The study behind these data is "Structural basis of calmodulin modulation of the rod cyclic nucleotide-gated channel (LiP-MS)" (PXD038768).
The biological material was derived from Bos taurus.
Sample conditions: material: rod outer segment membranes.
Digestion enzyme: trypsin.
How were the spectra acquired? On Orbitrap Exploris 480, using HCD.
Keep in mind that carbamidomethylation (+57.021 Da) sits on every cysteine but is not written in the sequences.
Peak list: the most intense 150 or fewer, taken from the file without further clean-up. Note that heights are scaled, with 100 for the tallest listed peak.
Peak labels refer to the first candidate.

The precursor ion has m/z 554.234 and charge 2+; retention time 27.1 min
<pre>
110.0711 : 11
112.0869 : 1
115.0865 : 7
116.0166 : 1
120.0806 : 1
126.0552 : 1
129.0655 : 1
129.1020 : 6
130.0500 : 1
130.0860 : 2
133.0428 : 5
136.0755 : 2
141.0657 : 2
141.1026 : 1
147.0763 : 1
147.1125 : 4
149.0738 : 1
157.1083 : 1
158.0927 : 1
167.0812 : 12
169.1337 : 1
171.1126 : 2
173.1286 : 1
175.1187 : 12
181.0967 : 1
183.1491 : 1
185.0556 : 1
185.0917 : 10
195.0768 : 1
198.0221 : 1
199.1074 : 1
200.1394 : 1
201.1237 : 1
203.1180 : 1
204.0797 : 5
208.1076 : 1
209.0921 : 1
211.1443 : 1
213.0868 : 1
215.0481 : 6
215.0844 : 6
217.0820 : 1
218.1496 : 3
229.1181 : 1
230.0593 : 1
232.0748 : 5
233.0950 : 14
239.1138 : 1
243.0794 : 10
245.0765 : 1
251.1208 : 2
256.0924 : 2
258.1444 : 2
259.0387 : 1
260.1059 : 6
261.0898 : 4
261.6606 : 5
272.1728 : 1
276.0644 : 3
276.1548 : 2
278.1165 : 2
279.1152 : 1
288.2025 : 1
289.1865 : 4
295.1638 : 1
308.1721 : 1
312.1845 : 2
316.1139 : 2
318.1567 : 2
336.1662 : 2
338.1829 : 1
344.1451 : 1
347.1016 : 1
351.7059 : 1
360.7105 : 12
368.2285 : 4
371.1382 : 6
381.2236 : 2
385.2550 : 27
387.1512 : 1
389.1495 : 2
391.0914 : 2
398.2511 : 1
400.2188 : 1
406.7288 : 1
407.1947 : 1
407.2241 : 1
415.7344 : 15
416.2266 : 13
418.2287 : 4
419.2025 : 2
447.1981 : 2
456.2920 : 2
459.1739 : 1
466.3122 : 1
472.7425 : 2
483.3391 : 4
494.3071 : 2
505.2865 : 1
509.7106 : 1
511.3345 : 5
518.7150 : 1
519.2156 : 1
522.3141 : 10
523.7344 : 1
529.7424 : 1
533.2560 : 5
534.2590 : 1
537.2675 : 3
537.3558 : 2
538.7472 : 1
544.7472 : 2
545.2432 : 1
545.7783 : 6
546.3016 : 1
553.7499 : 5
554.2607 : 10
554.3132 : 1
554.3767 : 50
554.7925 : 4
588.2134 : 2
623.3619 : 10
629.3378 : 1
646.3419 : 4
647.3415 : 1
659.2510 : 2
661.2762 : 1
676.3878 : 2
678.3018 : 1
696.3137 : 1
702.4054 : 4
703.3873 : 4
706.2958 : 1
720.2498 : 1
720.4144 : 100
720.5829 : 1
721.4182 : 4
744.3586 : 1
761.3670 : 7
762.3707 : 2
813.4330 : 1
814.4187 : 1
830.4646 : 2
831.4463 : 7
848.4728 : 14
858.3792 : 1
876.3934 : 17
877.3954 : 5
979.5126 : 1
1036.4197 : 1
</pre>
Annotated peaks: 147.1125 = y1 +K; 218.1496 = y2 +A; 289.1865 = y3 +A; 418.2287 = y4 +E; 533.2560 = y5 +D; 646.3419 = y6 +L; 761.3670 = y7 +D; 876.3934 = y8 +D; 1036.4197 = y9 +C; 518.7150 = y9(2+); 232.0748 = b2 +AC; 347.1016 = b3 +D; 129.1020 = y1-18; 130.0860 = y1-17; 200.1394 = y2-18; 201.1237 = y2-17; 400.2188 = y4-18; 858.3792 = y8-18; 509.7106 = y9-18(2+); 204.0797 = a2; 133.0428 = imm(C(cam)); 519.2156 = y9(2+) isotope; 534.2590 = y5 isotope; 647.3415 = y6 isotope; 762.3707 = y7 isotope; 877.3954 = y8 isotope
Sequence: ACDDLDEAAK (confidence 90%)
Chemical formula: C43H70N12O20S
Bonds covered: 9 of 9
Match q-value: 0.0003
Source protein: Succinate--CoA ligase [ADP-forming] subunit beta, mitochondrial (SUCLA2, Q148D5)
Organism: Bos taurus